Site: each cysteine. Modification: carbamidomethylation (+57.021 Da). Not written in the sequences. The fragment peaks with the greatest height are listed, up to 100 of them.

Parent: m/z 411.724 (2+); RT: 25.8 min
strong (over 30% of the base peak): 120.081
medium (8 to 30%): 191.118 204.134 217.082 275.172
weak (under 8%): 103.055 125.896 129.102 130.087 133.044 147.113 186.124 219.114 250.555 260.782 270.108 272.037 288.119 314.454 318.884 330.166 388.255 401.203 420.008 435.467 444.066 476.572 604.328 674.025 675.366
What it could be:
- FASEIAGK | 0.99
Formula: C37H59N9O12 | Theoretical neutral mass: 821.4283 Da | Matched intensity: 88% | Source protein: Glycine/betaine/sarcosine/D-proline reductase family selenoprotein B (HMPREF9195_00486, A0AA87TFR0) | Residues: 324-331 | Order not fixed by the main ion series: S3-E4
Assigned peaks:
- 147.113: y1
- 204.134: y2
- 275.172: y3
- 388.255: y4
- 604.328: y6
- 675.366: y7
- 219.114: b2
- 129.102: y1-H2O
- 130.087: y1-NH3
- 186.124: y2-H2O
- 191.118: a2
- 217.082: internal SE
- 270.108: internal ASE-H2O
- 288.119: internal ASE
- 330.166: internal SEI
- 401.203: internal ASEI
- 120.081: F immonium

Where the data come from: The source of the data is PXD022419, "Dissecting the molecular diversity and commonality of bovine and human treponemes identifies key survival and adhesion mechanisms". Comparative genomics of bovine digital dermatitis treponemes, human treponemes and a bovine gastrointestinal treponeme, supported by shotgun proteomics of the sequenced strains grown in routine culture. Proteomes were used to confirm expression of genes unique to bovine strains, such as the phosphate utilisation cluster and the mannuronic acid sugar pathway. Sample conditions: material: cell pellet. The peptides result from digestion with trypsin. Which instrument? Q Exactive.